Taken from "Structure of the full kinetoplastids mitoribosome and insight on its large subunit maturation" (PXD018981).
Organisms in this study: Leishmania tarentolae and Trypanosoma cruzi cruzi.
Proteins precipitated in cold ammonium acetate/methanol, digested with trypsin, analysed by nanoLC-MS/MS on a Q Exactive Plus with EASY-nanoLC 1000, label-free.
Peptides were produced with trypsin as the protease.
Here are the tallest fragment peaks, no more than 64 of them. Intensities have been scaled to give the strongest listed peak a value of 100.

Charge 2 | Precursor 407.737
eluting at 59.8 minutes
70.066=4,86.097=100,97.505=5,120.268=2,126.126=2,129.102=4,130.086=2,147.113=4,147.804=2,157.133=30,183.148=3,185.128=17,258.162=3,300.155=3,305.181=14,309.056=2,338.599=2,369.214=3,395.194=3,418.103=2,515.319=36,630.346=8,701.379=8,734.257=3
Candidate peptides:
  LADPLSAK (high, 99%)
PTMs: none; Molecular formula: C36H63N9O12; Calculated mass: 813.4596 Da; Explained intensity: 90%; Backbone bonds with an ion: 5 of 7; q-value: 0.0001; Measured neutral mass: 813.459 Da
Peak assignments:
70.066=4 <Imm-P>,86.097=100 <Imm-L/I>,97.505=5 <none>,120.268=2 <none>,126.126=2 <none>,129.102=4 <y1-H2O>,130.086=2 <y1-NH3>,147.113=4 <y1>,147.804=2 <none>,157.133=30 <a2>,183.148=3 <none>,185.128=17 <b2>,258.162=3 <y5++>,300.155=3 <b3>,305.181=14 <y3>,309.056=2 <none>,338.599=2 <none>,369.214=3 <internal PLSA>,395.194=3 <none>,418.103=2 <none>,515.319=36 <y5>,630.346=8 <y6>,701.379=8 <y7>,734.257=3 <none>